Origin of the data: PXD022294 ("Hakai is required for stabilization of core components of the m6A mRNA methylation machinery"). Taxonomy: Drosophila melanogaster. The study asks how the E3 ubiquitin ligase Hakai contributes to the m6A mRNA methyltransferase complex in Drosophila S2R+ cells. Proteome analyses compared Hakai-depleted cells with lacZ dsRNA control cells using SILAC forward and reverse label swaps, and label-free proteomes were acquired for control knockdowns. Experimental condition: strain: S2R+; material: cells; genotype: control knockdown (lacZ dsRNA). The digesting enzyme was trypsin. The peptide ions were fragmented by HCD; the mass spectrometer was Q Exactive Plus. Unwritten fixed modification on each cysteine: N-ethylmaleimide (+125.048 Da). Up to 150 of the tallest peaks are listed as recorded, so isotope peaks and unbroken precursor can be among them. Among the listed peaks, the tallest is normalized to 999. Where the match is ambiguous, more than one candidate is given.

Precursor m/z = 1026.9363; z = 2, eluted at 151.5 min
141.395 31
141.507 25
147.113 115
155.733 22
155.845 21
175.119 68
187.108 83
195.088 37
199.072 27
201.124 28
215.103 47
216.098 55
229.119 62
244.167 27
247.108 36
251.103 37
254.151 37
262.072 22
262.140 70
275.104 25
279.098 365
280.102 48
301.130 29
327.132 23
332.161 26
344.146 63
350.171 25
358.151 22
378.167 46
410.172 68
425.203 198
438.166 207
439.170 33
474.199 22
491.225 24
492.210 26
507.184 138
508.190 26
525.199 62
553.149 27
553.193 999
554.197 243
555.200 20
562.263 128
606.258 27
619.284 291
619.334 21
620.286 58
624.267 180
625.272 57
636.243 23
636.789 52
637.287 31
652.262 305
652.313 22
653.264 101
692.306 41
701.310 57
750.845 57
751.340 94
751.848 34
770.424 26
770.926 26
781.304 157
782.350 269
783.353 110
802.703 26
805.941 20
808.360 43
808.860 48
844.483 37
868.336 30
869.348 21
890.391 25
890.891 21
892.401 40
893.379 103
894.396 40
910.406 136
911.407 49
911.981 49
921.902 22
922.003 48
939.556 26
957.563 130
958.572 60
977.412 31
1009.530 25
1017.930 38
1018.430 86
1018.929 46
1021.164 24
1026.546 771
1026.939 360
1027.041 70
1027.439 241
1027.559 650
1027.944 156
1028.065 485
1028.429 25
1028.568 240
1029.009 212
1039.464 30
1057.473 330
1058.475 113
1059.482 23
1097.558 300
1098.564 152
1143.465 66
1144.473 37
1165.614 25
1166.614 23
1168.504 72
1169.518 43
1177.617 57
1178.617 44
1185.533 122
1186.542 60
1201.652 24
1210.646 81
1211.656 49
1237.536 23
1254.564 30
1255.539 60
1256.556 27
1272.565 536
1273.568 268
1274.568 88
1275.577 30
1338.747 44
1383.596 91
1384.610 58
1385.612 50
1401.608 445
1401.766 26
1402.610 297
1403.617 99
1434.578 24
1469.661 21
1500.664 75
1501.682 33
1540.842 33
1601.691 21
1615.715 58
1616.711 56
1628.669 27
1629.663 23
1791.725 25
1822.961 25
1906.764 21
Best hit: (pyro)-QYYDVESQFQYGHYDK, almost certain
Formula: C95H121N21O31
Calculated monoisotopic mass: 2051.8537 Da
Intensity explained: 67%
Backbone bonds with an ion: 14 of 15
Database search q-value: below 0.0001
Observed mass: 2051.858 Da
Order not fixed by the main ion series: Q1-Y2
Fragment ions:
- 147.11: y1
- 187.11: int. DV-CO
- 195.09: int. GH
- 201.12: int. VE-CO
- 215.10: int. DV
- 216.10: int. SQ
- 229.12: int. VE
- 247.11: a2
- 251.10: int. YD-CO
- 262.14: y2
- 275.10: b2
- 279.10: int. YD
- 280.10: int. YD M+1
- 301.13: int. HY
- 327.13: int. YY
- 344.15: int. DVE
- 358.15: int. YGH
- 378.17: int. YDV
- 410.17: a3
- 425.20: y3
- 438.17: b3
- 439.17: b3 M+1
- 491.23: int. SQFQ
- 492.21: int. ESQF
- 525.20: a4
- 553.19: b4
- 554.20: b4 M+1
- 555.20: b4 M+2
- 562.26: y4
- 619.28: y5
- 620.29: y5 M+1
- 624.27: a5
- 625.27: a5 M+1
- 636.79: y10++
- 637.29: y10++ M+1
- 652.26: b5
- 653.26: b5 M+1
- 692.31: y11-H2O++
- 701.31: y11++
- 750.85: y12++
- 751.34: y12++ M+1
- 751.85: y12++ M+2
- 781.30: b6
- 782.35: y6
- 783.35: y6 M+1
- 808.36: y13++
- 808.86: y13++ M+1
- 868.34: b7
- 892.40: y7-H2O
- 893.38: y7-NH3
- 910.41: y7
- 911.41: y7 M+1
- 1017.93: parent-H2O++
- 1018.43: parent-NH3++
- 1018.93: parent-NH3++ M+1
- 1026.94: parent++
- 1027.44: parent++ M+1
- 1027.94: parent++ M+2
- 1039.46: y8-H2O
- 1057.47: y8
- 1058.48: y8 M+1
- 1059.48: y8 M+2
- 1143.47: b9
- 1144.47: b9 M+1
- 1168.50: y9-NH3
- 1185.53: y9
- 1186.54: y9 M+1
- 1254.56: y10-H2O
- 1255.54: y10-NH3
- 1272.57: y10
- 1273.57: y10 M+1
- 1274.57: y10 M+2
- 1275.58: y10 M+3
- 1383.60: y11-H2O
- 1384.61: y11-H2O M+1
- 1385.61: y11-H2O M+2
- 1401.61: y11
- 1402.61: y11 M+1
- 1403.62: y11 M+2
- 1434.58: b11
- 1500.66: y12
- 1615.72: y13
- 1616.71: y13 M+1
- 1628.67: b13
- 1629.66: b13 M+1
- 1791.73: b14
- 1906.76: b15